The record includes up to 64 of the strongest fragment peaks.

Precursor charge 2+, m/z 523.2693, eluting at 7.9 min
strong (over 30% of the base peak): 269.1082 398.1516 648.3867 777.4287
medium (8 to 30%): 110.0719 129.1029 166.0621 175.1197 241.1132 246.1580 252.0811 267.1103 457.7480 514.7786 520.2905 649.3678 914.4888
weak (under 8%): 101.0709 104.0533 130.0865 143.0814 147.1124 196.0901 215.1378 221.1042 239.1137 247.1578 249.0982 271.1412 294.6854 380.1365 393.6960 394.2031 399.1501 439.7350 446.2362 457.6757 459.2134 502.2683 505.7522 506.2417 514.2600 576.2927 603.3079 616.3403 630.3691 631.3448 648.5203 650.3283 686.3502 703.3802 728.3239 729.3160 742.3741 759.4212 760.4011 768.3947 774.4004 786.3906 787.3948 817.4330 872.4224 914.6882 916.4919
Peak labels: 147.1124 y1, 648.3867 y5, 777.4287 y6, 914.4888 y7, 457.7480 y7(2+), 269.1082 b2, 398.1516 b3, 129.1029 y1-H2O, 130.0865 y1-NH3, 630.3691 y5-H2O, 759.4212 y6-H2O, 760.4011 y6-NH3, 380.1365 b3-H2O, 241.1132 a2, 514.2600 prec-H2O(2+), 239.1137 int. HE-CO, 249.0982 int. HE-H2O, 267.1103 int. HE, 104.0533 imm M, 110.0719 imm H
Ranked matches:
1) MHEPTFRK, 0.98
Modified residues: none; Share of listed intensity explained: 64%; Bond coverage: 4 of 7; Protein: Disulfide reductase (C3Y92_00565, A0A4P6HJ47); Residues: 72-79; Measured neutral mass: 1044.524 Da

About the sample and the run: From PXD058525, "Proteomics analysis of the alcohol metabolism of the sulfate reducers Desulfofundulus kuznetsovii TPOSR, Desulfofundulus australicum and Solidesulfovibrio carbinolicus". Sample conditions: material: cells; genotype: wild type; treatment: electron donor: ethanol; dose: 20 mM; medium: sulfate basal medium with cobalt and vitamin B12; time: mid-exponential phase. Protease: trypsin. Fragment spectra were generated by HCD and measured on Orbitrap Exploris 480.